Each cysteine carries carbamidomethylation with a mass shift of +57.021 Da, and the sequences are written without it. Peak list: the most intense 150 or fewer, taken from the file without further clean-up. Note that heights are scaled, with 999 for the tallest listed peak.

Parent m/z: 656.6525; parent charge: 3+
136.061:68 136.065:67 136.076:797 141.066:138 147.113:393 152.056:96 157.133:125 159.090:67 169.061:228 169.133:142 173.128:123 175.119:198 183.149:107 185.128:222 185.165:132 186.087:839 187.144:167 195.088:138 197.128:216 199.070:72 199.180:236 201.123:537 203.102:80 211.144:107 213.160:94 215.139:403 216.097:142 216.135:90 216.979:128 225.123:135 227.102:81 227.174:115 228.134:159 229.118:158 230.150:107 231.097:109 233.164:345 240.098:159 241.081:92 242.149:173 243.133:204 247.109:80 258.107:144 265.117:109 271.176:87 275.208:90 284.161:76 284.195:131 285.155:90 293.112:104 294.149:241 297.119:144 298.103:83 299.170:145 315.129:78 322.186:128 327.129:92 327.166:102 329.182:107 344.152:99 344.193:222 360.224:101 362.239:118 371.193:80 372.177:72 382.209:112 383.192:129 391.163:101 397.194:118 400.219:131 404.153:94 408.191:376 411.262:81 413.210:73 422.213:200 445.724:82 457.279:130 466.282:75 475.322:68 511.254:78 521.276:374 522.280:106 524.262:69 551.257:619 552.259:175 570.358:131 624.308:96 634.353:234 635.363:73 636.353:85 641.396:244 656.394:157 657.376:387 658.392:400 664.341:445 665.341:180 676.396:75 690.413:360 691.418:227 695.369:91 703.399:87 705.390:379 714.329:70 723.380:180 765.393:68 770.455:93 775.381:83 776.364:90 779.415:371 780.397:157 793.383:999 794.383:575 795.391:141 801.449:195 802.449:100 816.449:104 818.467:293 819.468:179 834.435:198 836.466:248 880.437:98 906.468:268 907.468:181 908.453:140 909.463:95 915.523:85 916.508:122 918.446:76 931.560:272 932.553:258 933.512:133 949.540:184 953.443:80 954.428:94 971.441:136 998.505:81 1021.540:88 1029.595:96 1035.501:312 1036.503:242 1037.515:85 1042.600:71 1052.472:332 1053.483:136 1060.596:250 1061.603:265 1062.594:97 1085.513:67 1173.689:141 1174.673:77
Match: ANITEQGQEYEALLNM[Oxidation]K [99%]
PTMs: oxidation on M16 | Formula: C83H134N22O31S | Error: +2.6 ppm | Explained intensity: 24% | Backbone bonds with an ion: 11 of 16 | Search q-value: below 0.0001 | Source protein: Keratin, type I cytoskeletal 18b (krt18b, Q6PHE4) | Observed mass: 1966.936 Da | Residues whose order the peaks leave open: A1-N2, E5-E9
Marked peaks: {"136.076": "imm(Y)", "147.113": "y1", "169.061": "b2-NH3", "186.087": "b2", "230.150": "y2-CH4SO", "271.176": "a3", "294.149": "y2", "297.119": "internal EQG-H2O", "299.170": "b3", "315.129": "internal EQG", "329.182": "internal NIT", "344.193": "y3-CH4SO", "382.209": "b4-H2O", "383.192": "b4-NH3", "391.163": "y3-NH3", "400.219": "b4", "408.191": "y3", "457.279": "y4-CH4SO", "511.254": "b5-H2O", "521.276": "y4", "522.280": "y4 isotope", "570.358": "y5-CH4SO", "634.353": "y5", "641.396": "y6-CH4SO", "705.390": "y6", "834.435": "y7", "953.443": "b9-H2O", "971.441": "b9"}

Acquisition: In terms of species, the sample is from Danio rerio. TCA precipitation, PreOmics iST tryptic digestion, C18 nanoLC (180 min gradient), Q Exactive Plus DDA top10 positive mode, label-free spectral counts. Experimental condition: material: whole brain homogenate. Proteins were proteolysed with trypsin.